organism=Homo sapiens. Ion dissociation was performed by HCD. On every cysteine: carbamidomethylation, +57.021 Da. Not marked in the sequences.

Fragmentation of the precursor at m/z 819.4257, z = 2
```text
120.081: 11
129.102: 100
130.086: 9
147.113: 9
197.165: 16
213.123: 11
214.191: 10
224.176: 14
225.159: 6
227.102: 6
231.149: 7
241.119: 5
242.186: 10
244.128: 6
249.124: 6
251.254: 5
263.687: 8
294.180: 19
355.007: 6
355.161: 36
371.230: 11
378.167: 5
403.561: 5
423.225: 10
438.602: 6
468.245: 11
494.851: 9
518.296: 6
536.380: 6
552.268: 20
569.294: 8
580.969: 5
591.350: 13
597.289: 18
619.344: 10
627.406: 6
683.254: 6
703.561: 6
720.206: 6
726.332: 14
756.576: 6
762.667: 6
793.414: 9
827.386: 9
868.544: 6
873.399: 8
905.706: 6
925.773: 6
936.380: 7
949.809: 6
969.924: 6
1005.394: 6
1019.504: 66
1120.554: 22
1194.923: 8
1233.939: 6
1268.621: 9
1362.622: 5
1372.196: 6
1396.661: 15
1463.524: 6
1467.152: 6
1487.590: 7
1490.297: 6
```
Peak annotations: 129.102 y1-H2O+ | 1019.504 y8+ | 355.161 internal-PEQ | 1120.554 y9+ | 552.268 y4+ | 294.180 y2+ | 597.289 internal-PEQIE | 1396.661 y11+ | 224.176 b2-H2O+ | 726.332 internal-PEQIEE | 591.350 a5+ | 371.230 b3+ | 120.081 imm F | 468.245 internal-PEQI | 214.191 a2+ | 423.225 y3+ | 242.186 b2+ | 619.344 b5+ | 130.086 y1-NH3+ | 793.414 y6+ | 147.113 y1+ | 518.296 b4+ | 225.159 b2-NH3+ | 378.167 internal-EFT
Candidate: KIEFTPEQIEEFK
Assignment confidence: very strong
Theoretical neutral mass: 1636.8348 Da; Cleavages seen: 9 of 12; Source protein: Myosin light chain 3 (MYL3, P08590); Position in protein: 43-55; Neutral mass: 1636.837 Da; Order not shown by the fragments: K1-I2, P6-E7, Q8-I9